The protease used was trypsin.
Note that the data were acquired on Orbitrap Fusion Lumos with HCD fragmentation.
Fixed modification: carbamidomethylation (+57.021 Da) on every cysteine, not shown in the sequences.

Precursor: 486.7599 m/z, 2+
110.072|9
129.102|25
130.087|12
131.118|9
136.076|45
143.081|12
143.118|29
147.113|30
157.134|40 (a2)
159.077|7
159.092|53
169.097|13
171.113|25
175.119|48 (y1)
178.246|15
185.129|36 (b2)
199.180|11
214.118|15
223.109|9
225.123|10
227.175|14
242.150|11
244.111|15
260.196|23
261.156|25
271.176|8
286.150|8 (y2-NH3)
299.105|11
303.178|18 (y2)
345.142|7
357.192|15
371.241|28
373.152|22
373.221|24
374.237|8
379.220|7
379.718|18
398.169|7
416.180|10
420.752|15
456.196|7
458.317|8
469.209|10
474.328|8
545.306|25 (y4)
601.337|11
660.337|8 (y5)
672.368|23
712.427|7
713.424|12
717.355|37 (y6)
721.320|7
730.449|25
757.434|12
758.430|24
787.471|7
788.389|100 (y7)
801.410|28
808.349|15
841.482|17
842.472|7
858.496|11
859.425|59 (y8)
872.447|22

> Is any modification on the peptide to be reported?
No modifications to list.

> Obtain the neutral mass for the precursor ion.
Neutral mass = 2 × (m/z − 1.00728) = 971.505 Da.

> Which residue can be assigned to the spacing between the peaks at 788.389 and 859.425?
Gap: 71.036 | Match: alanine (A) | Residue mass: 71.037

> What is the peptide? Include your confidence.
IAAGDLEQR
Posterior probability: 0.99
Looks chimeric with: VAEADLPTR (2+, m/z 486.26): b2 171.113, y3 373.221, y6 672.368, y7 801.410, y8 872.447